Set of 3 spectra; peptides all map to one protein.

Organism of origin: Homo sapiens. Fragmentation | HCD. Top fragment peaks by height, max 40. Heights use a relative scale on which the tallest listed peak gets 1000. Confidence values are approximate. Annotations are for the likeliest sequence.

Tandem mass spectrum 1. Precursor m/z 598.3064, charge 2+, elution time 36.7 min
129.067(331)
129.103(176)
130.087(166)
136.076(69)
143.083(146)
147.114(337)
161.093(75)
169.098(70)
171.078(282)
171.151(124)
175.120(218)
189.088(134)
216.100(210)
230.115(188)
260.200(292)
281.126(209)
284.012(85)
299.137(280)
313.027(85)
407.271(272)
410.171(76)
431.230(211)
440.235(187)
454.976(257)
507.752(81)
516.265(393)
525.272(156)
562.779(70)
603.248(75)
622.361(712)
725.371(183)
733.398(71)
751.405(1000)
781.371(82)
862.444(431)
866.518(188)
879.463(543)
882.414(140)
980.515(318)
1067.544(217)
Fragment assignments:
y1	147.114
y2	260.200
y3	407.271
y5	622.361
y6	751.405
y7	879.463
y7^2	440.235
y8	980.515
y9	1067.544
b2	129.067
b3	216.100
y1-18	129.103
y1-17	130.087
y6-18	733.398
y7-17	862.444
y7-18^2	431.230
y9-18^2	525.272
b4-18	299.137
ST-28 internal	161.093
ST-18 internal	171.078
ST internal	189.088
TQ internal	230.115
Sequence: GASTQESQFLK - 99%

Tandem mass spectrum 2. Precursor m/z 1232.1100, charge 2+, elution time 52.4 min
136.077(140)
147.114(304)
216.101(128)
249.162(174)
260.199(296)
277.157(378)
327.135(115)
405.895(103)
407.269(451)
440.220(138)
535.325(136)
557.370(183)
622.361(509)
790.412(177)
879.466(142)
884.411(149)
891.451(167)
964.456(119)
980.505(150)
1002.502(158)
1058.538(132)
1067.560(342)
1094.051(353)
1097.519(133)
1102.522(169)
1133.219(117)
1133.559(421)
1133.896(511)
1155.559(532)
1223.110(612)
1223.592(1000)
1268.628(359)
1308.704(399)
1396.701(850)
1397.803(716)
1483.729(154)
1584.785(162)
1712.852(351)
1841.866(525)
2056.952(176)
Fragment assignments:
y1	147.114
y2	260.199
y3	407.269
y4	535.325
y5	622.361
y7	879.466
y8	980.505
y9	1067.560
y12	1308.704
y14^2	790.412
y16^2	891.451
y19^2	1094.051
b2	277.157
b3	440.220
b7	884.411
b9	1155.559
b10	1268.628
b12	1396.701
b13	1483.729
b14	1584.785
b15	1712.852
b16	1841.866
b18	2056.952
b19^2	1102.522
a2	249.162
precursor-18^2	1223.110
precursor-17^2	1223.592
SQ internal	216.101
YY internal	327.135
Y immonium	136.077
Sequence: LYYLESDRDLGASTQESQFLK - 99%

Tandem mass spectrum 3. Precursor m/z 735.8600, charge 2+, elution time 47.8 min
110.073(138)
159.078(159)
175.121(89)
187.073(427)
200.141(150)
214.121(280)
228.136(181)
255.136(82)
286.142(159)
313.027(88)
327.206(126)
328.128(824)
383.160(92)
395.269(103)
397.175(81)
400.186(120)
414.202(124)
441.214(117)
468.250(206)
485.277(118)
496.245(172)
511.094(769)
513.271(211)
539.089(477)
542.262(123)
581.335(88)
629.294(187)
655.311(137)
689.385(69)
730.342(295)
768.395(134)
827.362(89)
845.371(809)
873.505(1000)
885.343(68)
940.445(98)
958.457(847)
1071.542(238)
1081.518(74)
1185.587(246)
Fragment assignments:
y3	328.128
y4	441.214
y5	542.262
y6	629.294
y7	730.342
y8	845.371
y9	958.457
y10	1071.542
y11	1185.587
b2	187.073
b3	286.142
b4	400.186
b5	513.271
y8-18	827.362
y9-18	940.445
b4-17	383.160
b5-17	496.245
a2	159.078
a5	485.277
NL-28 internal	200.141
VN internal	214.121
NL internal	228.136
VNL internal	327.206
H immonium	110.073
Sequence: GEVNLLDTSTIHGD - 99%

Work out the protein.
Ephrin type-A receptor 8 (EPHA8, P29322).

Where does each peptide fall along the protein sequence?
GEVNLLDTSTIHGD (30-43), LYYLESDRDLGASTQESQFLK (124-144), GASTQESQFLK (134-144).

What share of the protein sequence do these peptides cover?
35/1005 residues (3%).